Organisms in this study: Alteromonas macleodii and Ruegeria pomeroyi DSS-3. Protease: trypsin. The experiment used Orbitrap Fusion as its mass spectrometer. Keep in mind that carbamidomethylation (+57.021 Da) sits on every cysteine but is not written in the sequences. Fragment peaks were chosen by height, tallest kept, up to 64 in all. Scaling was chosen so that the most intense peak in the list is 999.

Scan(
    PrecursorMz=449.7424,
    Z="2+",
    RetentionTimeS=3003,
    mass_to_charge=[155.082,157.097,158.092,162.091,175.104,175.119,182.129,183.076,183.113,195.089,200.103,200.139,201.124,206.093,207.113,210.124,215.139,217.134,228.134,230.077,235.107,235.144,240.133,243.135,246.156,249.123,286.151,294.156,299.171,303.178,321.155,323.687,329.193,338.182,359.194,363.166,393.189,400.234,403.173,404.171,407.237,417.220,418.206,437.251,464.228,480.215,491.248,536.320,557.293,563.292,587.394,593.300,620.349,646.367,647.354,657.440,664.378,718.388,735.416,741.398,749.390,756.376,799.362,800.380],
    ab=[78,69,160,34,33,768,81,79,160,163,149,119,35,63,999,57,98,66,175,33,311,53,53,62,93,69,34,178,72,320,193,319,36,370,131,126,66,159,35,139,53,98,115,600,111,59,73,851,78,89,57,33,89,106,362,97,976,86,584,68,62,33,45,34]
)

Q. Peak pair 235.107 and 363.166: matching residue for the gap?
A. Delta = 128.059; match: glutamine (Q) (residue mass 128.059).

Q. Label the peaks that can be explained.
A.
  175.119 y1
  338.182 y2
  437.251 y3
  536.320 y4
  664.378 y5
  735.416 y6
  235.107 b2
  363.166 b3
  158.092 y1-NH3
  321.155 y2-NH3
  647.354 y5-NH3
  718.388 y6-NH3
  207.113 a2
  200.103 internal AQ
  200.139 internal QV-CO
  228.134 internal QV
  299.171 internal AQV

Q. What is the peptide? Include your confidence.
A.
  YAQVVYR - near certain, 99%